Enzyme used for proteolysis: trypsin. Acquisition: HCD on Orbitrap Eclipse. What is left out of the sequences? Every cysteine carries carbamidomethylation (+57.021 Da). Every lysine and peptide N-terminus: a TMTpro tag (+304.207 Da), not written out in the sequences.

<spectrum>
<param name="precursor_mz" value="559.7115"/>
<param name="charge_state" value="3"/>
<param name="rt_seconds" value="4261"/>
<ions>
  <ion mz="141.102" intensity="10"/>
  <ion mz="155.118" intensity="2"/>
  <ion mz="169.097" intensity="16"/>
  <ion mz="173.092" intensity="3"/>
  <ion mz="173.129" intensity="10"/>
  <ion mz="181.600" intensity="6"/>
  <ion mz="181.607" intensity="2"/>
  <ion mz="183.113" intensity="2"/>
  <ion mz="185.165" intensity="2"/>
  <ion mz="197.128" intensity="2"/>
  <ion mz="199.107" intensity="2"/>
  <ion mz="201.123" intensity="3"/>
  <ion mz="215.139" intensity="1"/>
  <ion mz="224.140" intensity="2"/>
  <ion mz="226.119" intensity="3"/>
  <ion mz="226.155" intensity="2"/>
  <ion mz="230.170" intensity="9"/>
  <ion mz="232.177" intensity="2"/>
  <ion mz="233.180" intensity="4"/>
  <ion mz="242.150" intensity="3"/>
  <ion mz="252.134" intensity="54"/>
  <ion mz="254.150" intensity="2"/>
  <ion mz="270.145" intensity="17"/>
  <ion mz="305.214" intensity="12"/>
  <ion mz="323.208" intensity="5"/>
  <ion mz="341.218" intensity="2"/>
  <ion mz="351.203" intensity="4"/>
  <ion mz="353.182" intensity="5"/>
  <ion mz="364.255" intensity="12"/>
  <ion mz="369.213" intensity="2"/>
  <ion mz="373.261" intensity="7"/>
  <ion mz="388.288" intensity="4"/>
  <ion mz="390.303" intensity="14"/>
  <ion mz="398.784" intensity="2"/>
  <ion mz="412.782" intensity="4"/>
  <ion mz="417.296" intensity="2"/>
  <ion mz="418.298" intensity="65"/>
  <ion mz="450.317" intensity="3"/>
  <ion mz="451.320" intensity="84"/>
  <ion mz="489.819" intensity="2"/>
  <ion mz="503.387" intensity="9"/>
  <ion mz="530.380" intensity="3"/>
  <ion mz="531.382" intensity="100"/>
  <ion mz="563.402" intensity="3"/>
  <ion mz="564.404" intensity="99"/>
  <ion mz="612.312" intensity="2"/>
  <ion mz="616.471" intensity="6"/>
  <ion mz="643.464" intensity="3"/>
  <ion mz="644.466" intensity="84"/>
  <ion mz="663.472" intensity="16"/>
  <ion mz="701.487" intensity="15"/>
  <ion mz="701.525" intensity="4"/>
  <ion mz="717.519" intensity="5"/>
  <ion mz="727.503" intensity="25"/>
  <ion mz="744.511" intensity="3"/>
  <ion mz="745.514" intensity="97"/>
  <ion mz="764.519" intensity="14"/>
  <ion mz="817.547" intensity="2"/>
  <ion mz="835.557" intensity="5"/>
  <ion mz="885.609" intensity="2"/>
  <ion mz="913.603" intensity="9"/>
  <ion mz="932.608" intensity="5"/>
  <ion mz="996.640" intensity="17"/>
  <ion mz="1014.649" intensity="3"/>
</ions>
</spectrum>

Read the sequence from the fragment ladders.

Precursor: m/z 559.7115; charge: 3+; neutral mass: 1676.113 Da.

y ladder, read from the C-terminal end, beginning with water plus a proton (19.018):
y1 451.320: +432.302 = K(+304.21)
y2 564.404: +113.084 = L/I
y3 663.472: +99.068 = V
y4 764.519: +101.047 = T
y5 835.557: +71.038 = A
y6 932.608: +97.051 = P
Last y ion to whole peptide (MH+): 744.51 = a stretch that the mass alone does not identify

b ions read from the N-terminal end; the starting point is a proton (1.007):
b1 418.298: +417.291 = L/I with the terminal +304.21
b2 531.382: +113.084 = L/I
b3 644.466: +113.084 = L/I
b4 745.514: +101.048 = T
b6 913.603: +168.089 = possibly A + P
b7 1014.649: +101.046 = T
Between the last b ion and the whole peptide (MH+ - H2O): 644.46 = a stretch that the mass alone does not identify

The matched sequence, LIITPATVLK, has a theoretical mass of 1676.110 Da. The mass differences alone cannot distinguish L from I.

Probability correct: 99%
Labelled peaks: 451.320: y_1, 564.404: y_2, 663.472: y_3, 764.519: y_4, 835.557: y_5, 932.608: y_6, 418.298: b_1, 531.382: b_2, 644.466: b_3, 745.514: b_4, 913.603: b_6, 1014.649: b_7, 817.547: y_5-18, 727.503: b_4-18, 996.640: b_7-18, 390.303: a_1, 503.387: a_2, 616.471: a_3, 717.519: a_4, 885.609: a_6, 141.102: internal-PA-28, 169.097: internal-PA, 173.092: internal-AT, 173.129: internal-TV-28, 183.113: internal-TV-18, 197.128: internal-IT-18, 199.107: internal-TP, 201.123: internal-TV, 215.139: internal-IT, 252.134: internal-TPA-18, 270.145: internal-TPA, 369.213: internal-PATV, 305.214: whole tag